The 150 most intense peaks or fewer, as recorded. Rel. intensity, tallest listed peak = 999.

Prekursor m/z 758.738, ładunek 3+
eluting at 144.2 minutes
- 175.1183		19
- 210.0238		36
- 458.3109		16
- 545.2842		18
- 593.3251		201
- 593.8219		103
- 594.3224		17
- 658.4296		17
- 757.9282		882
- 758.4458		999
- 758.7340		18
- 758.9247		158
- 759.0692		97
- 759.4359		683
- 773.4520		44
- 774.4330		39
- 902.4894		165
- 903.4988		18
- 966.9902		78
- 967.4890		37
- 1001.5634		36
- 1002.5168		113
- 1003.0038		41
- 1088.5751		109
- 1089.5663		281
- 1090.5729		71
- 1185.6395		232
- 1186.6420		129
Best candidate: RFQKVDVSEPSVEDTVGILR
Probability: 90%
Could also be: none found
Elemental formula: C99H164N28O33 | Theoretical neutral mass: 2273.2016 Da | Bonds covered: 9 of 19 | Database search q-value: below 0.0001 | Protein's organism: Pseudomonas putida | Observed mass: 2273.192 Da
Interpreted peaks: y1 175.1183 | y4 458.3109 | b9^2+ 545.2842 | y11^2+ 593.3251 | y11^2+ iso1 593.8219 | y11^2+ iso2 594.3224 | y6 658.4296 | prec^3+ 758.7340 | y7 773.4520 | b6 774.4330 | y8 902.4894 | y8 iso1 903.4988 | y9 1001.5634 | y10 1088.5751 | b9 1089.5663 | b9 iso1 1090.5729 | y11 1185.6395 | y11 iso1 1186.6420

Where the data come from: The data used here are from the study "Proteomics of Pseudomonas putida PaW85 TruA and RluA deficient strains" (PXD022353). Biological source: Pseudomonas putida KT2440. Recorded for this sample: strain: PaW85 (KT2440 isogenic); material: whole cells; genotype: rluA deletion; medium: M9 glucose + casamino acids; time: mid-log phase. Proteolysis was carried out with trypsin. Instrument: LTQ Orbitrap XL.